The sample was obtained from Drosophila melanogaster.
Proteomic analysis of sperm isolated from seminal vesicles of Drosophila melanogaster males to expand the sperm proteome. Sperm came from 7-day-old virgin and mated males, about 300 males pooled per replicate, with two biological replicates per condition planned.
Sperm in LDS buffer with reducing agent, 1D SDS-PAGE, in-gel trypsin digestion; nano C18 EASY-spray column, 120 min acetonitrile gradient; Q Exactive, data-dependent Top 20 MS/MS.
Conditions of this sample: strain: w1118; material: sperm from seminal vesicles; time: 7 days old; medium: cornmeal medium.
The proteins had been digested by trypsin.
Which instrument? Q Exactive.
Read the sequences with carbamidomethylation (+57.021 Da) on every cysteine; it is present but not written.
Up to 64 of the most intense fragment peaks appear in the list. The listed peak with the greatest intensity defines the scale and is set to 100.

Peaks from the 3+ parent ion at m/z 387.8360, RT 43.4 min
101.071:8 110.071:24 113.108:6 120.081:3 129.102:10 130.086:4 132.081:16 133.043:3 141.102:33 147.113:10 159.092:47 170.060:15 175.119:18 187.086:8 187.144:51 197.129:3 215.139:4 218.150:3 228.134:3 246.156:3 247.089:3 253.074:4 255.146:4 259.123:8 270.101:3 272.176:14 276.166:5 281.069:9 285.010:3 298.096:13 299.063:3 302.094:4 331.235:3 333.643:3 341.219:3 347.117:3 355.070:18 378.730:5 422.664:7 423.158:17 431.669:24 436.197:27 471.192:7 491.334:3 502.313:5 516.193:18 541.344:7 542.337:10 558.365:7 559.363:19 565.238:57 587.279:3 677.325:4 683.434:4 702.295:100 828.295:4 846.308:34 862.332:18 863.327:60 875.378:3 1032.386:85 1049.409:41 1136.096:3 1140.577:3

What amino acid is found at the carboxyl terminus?
Arginine, R.

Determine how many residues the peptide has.
A total of 8 residues.

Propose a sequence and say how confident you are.
LWCHECTR - 0.98

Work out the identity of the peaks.
m/z 175.119: y1
m/z 276.166: y2
m/z 436.197: y3
m/z 565.238: y4
m/z 702.295: y5
m/z 862.332: y6
m/z 431.669: y6++
m/z 422.664: y6-H2O++
m/z 423.158: y6-NH3++
m/z 516.193: y7-NH3++
m/z 272.176: a2
m/z 110.071: H immonium
m/z 133.043: C(cam) immonium
m/z 159.092: W immonium

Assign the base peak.
The annotation at m/z 702.295 is y5, which stands for the last 5 residues (HECTR), charge 1+.

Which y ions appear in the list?
y1, y2, y3, y4, y5 and y6.